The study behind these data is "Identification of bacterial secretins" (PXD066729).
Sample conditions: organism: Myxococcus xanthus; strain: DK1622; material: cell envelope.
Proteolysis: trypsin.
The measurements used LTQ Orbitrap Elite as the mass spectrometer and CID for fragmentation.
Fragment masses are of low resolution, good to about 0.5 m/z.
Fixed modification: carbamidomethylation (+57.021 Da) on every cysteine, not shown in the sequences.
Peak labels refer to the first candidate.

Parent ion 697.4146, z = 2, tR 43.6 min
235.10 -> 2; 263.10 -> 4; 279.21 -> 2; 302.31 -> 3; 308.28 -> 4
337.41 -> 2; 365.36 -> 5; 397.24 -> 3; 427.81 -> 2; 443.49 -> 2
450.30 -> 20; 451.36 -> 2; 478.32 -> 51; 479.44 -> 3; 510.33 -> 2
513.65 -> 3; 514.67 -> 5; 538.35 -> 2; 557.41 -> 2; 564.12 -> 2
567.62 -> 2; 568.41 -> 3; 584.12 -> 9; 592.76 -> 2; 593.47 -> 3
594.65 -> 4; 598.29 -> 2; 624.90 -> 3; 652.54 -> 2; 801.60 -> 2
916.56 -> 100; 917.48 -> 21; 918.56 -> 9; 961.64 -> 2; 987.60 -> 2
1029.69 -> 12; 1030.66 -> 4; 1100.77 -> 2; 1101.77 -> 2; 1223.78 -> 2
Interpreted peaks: y8 = 916.56, b5 = 478.32, y8 13C = 917.48, a5 = 450.30, y9 = 1029.69, y10^2 = 584.12, b4 = 365.36, y9 13C = 1030.66, y5 = 593.47, b5 13C = 479.44, b11 = 1100.77, b6-18 = 557.41, y11 = 1223.78, a4 = 337.41, b10 = 987.60
What it could be: {"GLGHIPIIGELFK": 0.99}
Bond coverage: 7 of 12; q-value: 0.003; Termini: one end was not made by the enzyme; Order not fixed by the main ion series: G1-L2, P6-I8, G9-E10, F12-K13